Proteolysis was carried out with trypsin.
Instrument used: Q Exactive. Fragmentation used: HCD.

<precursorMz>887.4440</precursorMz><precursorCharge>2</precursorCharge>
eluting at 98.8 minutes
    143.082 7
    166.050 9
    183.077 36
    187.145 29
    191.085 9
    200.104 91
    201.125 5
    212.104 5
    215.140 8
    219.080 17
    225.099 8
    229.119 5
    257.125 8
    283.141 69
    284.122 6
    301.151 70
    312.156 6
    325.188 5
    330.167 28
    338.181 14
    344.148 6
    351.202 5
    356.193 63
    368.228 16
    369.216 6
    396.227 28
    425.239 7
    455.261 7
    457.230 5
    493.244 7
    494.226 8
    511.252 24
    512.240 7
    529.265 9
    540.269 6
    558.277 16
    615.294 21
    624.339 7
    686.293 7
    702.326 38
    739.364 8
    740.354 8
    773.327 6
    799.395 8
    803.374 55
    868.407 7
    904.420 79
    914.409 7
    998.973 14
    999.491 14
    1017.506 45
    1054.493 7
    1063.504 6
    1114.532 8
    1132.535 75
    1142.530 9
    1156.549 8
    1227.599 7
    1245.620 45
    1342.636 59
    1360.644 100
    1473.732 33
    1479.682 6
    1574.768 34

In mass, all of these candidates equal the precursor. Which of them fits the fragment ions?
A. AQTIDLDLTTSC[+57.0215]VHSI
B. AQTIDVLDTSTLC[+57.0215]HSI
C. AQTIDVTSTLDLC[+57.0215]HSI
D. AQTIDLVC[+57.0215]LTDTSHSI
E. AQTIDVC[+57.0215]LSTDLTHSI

A - AQTIDLDLTTSC[+57.0215]VHSI. Matching b and y ions: 15 for A, 8 for B, 8 for C, 9 for D and 8 for E.

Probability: 0.99
What each peak is: 183.077 [b2-NH3], 187.145 [TI-CO internal], 200.104 [b2], 201.125 [y2-H2O], 215.140 [TI internal], 225.099 [HS internal], 229.119 [ID internal], 283.141 [b3-H2O], 284.122 [b3-NH3], 301.151 [b3], 312.156 [TID-H2O internal], 330.167 [TID internal], 338.181 [y3-H2O], 344.148 [DLD internal], 356.193 [y3], 396.227 [b4-H2O], 455.261 [y4], 457.230 [IDLD internal], 511.252 [b5-H2O], 512.240 [b5-NH3], 529.265 [b5], 615.294 [y5], 624.339 [b6-H2O], 702.326 [y6], 739.364 [b7-H2O], 740.354 [b7-NH3], 803.374 [y7], 904.420 [y8], 999.491 [y9-H2O], 1017.506 [y9], 1114.532 [y10-H2O], 1132.535 [y10], 1227.599 [y11-H2O], 1245.620 [y11], 1342.636 [y12-H2O], 1360.644 [y12], 1473.732 [y13], 1574.768 [y14]